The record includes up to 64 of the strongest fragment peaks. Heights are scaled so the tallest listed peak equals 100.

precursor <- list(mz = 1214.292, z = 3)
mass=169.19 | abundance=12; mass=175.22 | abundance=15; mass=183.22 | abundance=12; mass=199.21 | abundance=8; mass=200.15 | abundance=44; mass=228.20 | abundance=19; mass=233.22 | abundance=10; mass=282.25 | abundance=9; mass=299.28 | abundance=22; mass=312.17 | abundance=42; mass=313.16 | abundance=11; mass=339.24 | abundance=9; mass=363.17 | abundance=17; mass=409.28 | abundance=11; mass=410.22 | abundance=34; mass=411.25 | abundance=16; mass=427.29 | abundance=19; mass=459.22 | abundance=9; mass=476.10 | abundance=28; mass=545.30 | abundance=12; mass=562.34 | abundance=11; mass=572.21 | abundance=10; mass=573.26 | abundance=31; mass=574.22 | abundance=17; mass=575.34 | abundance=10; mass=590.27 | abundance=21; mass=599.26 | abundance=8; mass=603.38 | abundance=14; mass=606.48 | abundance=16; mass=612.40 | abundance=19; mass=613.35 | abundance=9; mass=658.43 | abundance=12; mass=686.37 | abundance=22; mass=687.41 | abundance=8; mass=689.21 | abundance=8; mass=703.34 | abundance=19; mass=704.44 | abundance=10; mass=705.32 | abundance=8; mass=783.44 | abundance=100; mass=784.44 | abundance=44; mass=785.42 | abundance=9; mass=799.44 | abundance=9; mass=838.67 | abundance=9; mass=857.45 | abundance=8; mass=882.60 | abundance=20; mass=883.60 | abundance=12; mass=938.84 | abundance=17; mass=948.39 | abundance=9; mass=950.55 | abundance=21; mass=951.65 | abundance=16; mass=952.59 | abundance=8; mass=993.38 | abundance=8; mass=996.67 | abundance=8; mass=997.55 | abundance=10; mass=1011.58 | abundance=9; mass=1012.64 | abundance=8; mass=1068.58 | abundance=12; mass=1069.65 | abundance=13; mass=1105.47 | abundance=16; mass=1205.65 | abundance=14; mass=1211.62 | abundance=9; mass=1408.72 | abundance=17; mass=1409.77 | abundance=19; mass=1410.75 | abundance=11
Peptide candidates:
1. QVAQYILDNSNSVAFDTVASIAQHADVPPSTLIR (confidence 90%)
Matched intensity: 55%; Cleavages seen: 15 of 33; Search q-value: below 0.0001; Observed mass: 3639.854 Da
Peak assignments: 175.22 y1, 200.15 a2, 228.20 b2, 282.25 b3-NH3, 299.28 b3, 409.28 b4-H2O, 410.22 b4-NH3, 427.29 b4, 562.34 a5, 573.26 b5-NH3, 590.27 b5, 603.38 y11^2+, 686.37 y6 or b6-NH3, 703.34 b6, 704.44 b6 M+1, 783.44 y7, 784.44 y7 M+1, 799.44 b7-NH3 or y23^3+, 838.67 y16^2+, 882.60 y8, 883.60 y8 M+1, 938.84 y18^2+, 997.55 y9, 1068.58 y10, 1069.65 y20^2+, 1105.47 y21^2+, 1205.65 y11

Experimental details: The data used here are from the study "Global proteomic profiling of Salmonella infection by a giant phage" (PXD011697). Sample details: organism: Salmonella enterica serovar Typhimurium; material: cells; medium: M9CA medium with glucose. Digested with trypsin. MS instrument: Orbitrap Fusion Lumos. Low-resolution MS/MS; allow 0.5 m/z on fragment masses.